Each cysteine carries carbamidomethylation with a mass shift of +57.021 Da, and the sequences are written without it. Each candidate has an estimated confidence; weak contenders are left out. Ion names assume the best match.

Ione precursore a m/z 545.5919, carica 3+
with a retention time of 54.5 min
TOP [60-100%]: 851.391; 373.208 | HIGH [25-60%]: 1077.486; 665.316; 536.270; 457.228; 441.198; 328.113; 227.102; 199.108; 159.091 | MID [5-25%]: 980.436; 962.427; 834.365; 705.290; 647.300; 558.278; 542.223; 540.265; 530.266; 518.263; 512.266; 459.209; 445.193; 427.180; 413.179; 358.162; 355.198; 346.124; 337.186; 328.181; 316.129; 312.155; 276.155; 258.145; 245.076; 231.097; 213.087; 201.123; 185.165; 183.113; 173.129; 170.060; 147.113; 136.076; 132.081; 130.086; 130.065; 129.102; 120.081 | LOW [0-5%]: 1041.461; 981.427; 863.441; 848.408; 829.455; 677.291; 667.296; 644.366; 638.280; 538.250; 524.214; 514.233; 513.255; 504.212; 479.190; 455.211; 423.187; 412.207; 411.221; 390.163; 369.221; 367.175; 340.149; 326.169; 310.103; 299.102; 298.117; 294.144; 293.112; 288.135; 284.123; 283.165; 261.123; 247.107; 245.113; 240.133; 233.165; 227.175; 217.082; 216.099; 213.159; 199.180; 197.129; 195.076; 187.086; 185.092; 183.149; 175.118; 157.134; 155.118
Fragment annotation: 147.113 (y1), 276.155 (y2), 373.208 (y3), 536.270 (y4), 665.316 (y5), 851.391 (y6), 980.436 (y7), 1077.486 (y8), 358.162 (b3), 459.209 (b4), 558.278 (b5), 129.102 (y1-H2O), 130.086 (y1-NH3), 258.145 (y2-H2O), 355.198 (y3-H2O), 518.263 (y4-H2O), 647.300 (y5-H2O), 834.365 (y6-NH3), 962.427 (y7-H2O), 340.149 (b3-H2O), 441.198 (b4-H2O), 540.265 (b5-H2O), 201.123 (a2), 197.129 (int. VP), 199.108 (int. PE-CO), 213.087 (int. ET-H2O), 217.082 (int. DE-CO), 227.102 (int. PE), 231.097 (int. ET), 245.076 (int. DE), 261.123 (int. YP), 288.135 (int. EW-CO), 293.112 (int. EY), 298.117 (int. EW-H2O), 316.129 (int. EW), 326.169 (int. VPE), 328.113 (int. DET-H2O), 346.124 (int. DET), 390.163 (int. EYP), 413.179 (int. PEW), 445.193 (int. DETV), 479.190 (int. WEY), 542.223 (int. PEWE), 705.290 (int. PEWEY), 136.076 (Y immonium), 159.091 (W immonium)
First choice: LDETVPEWEYPEK
Est. probability: 99%
Elemental formula: C75H107N15O26 | Bonds covered: 10 of 12 | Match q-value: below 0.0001 | Protein match: CRAL-TRIO domain-containing protein (SMACR_03703, A0A8S9A4I2) | Location: 86-98 | Species: Sordaria macrospora | Observed mass: 1633.754 Da | Order not fixed by the main ion series: L1-E3

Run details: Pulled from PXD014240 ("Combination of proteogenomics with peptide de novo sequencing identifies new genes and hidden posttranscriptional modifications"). Origin (species): Sordaria macrospora. Sample details: strain: R19027 (wild type); genotype: wild type; genome: PRJNA391581; material: mycelium; time: 7 days; medium: BMM liquid medium; method: trypsin digestion, pH 8. For digestion, trypsin was used.